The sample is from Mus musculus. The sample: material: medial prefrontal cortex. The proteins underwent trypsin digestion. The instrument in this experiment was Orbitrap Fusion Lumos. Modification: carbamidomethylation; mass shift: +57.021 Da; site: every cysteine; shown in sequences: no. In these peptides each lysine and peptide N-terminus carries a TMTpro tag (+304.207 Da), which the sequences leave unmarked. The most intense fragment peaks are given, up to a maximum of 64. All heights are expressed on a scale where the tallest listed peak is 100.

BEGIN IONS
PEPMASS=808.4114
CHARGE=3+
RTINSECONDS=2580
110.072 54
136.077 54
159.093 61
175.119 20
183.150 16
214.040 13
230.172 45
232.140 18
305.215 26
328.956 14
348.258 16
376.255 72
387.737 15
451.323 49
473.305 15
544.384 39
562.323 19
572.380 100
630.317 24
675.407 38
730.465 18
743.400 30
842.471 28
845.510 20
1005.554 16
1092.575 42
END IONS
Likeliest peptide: APVWNDDTQSYVLNFHGR
Confidence in the match: high, 99%
Also possible: none
Mods: only the fixed ones | Monoisotopic mass: 2422.1990 Da | Explained intensity: 71% | Backbone bonds with an ion: 10 of 17 | Protein: Tubby-related protein 3 (Tulp3, O88413) | Species: Mus musculus
Explained peaks: y1 +R = 175.12, y2 +G = 232.14, y5 +NFH = 630.32, y6 +L = 743.40, y7 +V = 842.47, y8 +Y = 1005.55, y9 +S = 1092.58, b1 +A = 376.26, b2 +P = 473.31, b3 +V = 572.38, a1 = 348.26, a3 = 544.38, imm. H = 110.07, imm. Y = 136.08, imm. W = 159.09, tag ion = 305.22